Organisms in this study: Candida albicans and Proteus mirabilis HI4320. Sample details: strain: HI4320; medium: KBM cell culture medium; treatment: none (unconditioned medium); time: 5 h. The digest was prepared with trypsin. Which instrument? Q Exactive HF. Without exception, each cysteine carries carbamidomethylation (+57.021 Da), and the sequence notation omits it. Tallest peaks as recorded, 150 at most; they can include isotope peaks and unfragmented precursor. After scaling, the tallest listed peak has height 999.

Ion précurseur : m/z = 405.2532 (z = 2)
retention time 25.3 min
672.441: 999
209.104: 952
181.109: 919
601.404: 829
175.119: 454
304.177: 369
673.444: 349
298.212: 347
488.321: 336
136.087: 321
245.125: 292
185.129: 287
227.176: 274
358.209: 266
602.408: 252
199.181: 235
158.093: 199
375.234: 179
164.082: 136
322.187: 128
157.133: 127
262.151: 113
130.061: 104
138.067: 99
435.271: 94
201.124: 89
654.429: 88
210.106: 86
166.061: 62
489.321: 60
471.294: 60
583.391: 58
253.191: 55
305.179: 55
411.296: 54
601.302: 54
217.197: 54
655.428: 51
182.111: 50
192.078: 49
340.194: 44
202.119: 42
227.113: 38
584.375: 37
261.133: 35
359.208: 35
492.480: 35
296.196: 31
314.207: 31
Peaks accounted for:
* 175.119 = y1
* 262.151 = y2
* 375.234 = y3
* 488.321 = y4
* 601.404 = y5
* 672.441 = y6
* 209.104 = b2
* 322.187 = b3
* 435.271 = b4
* 158.093 = y1-NH3
* 245.125 = y2-NH3
* 358.209 = y3-NH3
* 471.294 = y4-NH3
* 583.391 = y5-H2O
* 584.375 = y5-NH3
* 654.429 = y6-H2O
* 304.177 = b3-H2O
* 181.109 = a2
* 157.133 = int(AL-CO)
* 185.129 = int(AL)
* 199.181 = int(LL-CO)
* 201.124 = int(LS)
* 227.176 = int(LL)
* 296.196 = int(LLS-H2O)
* 298.212 = int(ALL)
* 314.207 = int(LLS)
* 411.296 = int(ALLL)
* 182.111 = a2 isotope
* 210.106 = b2 isotope
* 305.179 = b3-H2O isotope
* 359.208 = y3-NH3 isotope
* 489.321 = y4 isotope
* 602.408 = y5 isotope
* 655.428 = y6-H2O isotope
* 673.444 = y6 isotope
Top hit: HALLLSR
ID confidence: near certain
Mods: none | Error: -0.1 ppm | Backbone bonds with an ion: 6 of 6 | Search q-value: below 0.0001 | Protein match: Phosphoenolpyruvate carboxylase (ppc, B4F183) | Residues: 265-271 | Residues the ladder does not order: none